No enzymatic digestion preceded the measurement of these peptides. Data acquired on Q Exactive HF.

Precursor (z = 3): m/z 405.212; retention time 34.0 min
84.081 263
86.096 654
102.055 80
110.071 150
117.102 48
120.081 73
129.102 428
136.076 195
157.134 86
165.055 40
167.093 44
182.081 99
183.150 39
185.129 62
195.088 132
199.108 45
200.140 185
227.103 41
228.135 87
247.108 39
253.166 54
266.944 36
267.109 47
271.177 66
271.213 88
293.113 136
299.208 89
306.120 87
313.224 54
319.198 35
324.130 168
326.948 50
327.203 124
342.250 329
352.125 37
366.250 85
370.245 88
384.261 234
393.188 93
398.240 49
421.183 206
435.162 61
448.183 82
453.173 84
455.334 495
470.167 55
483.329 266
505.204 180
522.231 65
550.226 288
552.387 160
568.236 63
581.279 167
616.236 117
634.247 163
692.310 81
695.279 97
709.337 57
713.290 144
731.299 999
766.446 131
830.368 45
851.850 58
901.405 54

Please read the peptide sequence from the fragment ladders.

A neutral mass of 1212.614 Da follows from the precursor at m/z 405.212 with charge 3+.

Reading from the C-terminal end, the y series starts at water plus a proton (19.018):
y1 182.081: +163.063 = Y
y3 448.183: +266.102 = a mass that would fit E + H
y4 505.204: +57.021 = G
y5 634.247: +129.043 = E
y6 731.299: +97.052 = P
y7 830.368: +99.069 = V
y8 901.405: +71.037 = A
The whole peptide (MH+) lies 312.22 above the last y ion, matching maybe R + R

Reading from the N-terminal end, the b series starts at a proton (1.007):
b2 185.129: +184.122 = a mass that would fit A + L/I
b3 313.224: +128.095 = K
b4 384.261: +71.037 = A
b5 483.329: +99.068 = V
b 766.446: +283.117 = a mass that would fit P + W
Remainder from the last b ion to MH+ minus water: 429.16 = a gap (residues unknown)

Sequence with mass gaps: {184.122}KAVPEG{266.102}Y.

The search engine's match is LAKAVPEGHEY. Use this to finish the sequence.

LA weighs 184.121, for the gap of 184.122.
HE weighs 266.102, for the gap of 266.102.
Its calculated mass is 1212.614 Da, and the precursor gives 1212.614.

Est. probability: 99%
Peaks accounted for: 731.299 (y6) | 86.096 (Imm-L/I) | 455.334 (a5) | 550.226 (internal PEGHE) | 483.329 (b5) | 84.081 (Imm-K-NH3) | 384.261 (b4) | 421.183 (internal PEGH) | 136.076 (Imm-Y) | 200.140 (internal AK) | 505.204 (y4) | 324.130 (internal EGH) | 634.247 (y5) | 110.071 (Imm-H) | 713.290 (y6-H2O) | 293.113 (y2-H2O) | 195.088 (internal GH) | 766.446 (b8) | 616.236 (y5-H2O) | 182.081 (y1) | 299.208 (internal KAV) | 370.245 (internal AKAV) | 306.120 (internal EGH-H2O) | 157.134 (a2) | 366.250 (b4-H2O) | 453.173 (internal EGHE) | 448.183 (y3) | 102.055 (Imm-E) | 271.177 (internal AKA) | 185.129 (b2) | 901.405 (y8) | 313.224 (b3) | 267.109 (internal HE) | 199.108 (internal PE-CO) | 830.368 (y7) | 167.093 (internal GH-CO) | 227.103 (internal PE)